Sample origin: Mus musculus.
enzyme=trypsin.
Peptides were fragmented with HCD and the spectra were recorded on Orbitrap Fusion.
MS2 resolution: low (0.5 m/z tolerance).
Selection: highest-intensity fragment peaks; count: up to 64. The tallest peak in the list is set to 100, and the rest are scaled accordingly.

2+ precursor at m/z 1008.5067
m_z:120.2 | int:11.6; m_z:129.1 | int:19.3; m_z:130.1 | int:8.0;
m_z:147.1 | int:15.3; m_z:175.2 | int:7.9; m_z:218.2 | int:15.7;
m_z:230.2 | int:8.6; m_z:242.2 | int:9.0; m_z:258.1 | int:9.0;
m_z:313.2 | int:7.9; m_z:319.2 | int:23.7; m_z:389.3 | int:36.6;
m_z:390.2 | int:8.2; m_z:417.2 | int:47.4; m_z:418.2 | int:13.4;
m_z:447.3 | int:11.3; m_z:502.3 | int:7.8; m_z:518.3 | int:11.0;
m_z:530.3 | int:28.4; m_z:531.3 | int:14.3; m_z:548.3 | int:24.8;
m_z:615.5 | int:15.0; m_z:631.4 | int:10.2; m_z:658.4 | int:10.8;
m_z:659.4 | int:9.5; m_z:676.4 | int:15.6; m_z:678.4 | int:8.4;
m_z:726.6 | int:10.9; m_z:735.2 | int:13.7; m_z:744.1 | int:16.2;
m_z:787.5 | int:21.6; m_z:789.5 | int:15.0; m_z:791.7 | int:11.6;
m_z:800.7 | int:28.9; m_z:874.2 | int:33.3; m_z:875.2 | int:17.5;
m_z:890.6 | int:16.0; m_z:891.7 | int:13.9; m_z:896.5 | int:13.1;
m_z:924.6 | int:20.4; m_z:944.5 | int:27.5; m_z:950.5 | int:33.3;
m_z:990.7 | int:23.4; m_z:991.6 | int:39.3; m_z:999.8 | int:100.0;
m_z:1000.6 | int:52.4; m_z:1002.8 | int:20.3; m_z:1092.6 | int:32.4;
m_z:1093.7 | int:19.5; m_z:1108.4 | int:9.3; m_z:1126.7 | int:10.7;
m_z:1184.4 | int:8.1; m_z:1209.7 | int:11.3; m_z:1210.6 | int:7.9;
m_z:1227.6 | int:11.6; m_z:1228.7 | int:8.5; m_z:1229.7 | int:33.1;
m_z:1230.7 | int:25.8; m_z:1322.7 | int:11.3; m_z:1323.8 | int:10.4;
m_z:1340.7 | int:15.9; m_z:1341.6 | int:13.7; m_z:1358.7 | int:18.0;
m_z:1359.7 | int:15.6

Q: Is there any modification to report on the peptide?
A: Yes. Modification entry: cyclisation to pyroglutamate on the N-terminus.

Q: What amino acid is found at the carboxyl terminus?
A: K (lysine).

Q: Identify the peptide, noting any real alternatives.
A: (-17.03)-QSAFLQEHTTTLQTQTAK (confidence 0.99)

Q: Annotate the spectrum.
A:
999.8,precursor-H2O++
417.2,b4
991.6,y9
389.3,a4
874.2,y15++
1229.7,y11
1092.6,y10
800.7,y14++
530.3,b5
1230.7,y11 13C
548.3,y5
319.2,y3
787.5,b7
924.6,b8
1093.7,y10 13C
129.1,y1-H2O
1358.7,y12
744.1,y13++
890.6,y8
1340.7,b12
218.2,y2
1359.7,y12 13C
676.4,y6
147.1,y1
615.5,y11++
789.5,y7
1341.6,b12 13C
418.2,b4 13C
896.5,a8
1227.6,b11
120.2,imm F
1209.7,b11-H2O
1322.7,b12-H2O
447.3,y4
658.4,b6
1126.7,b10
1323.8,b12-H2O 13C
242.2,a3
1228.7,b11 13C
502.3,a5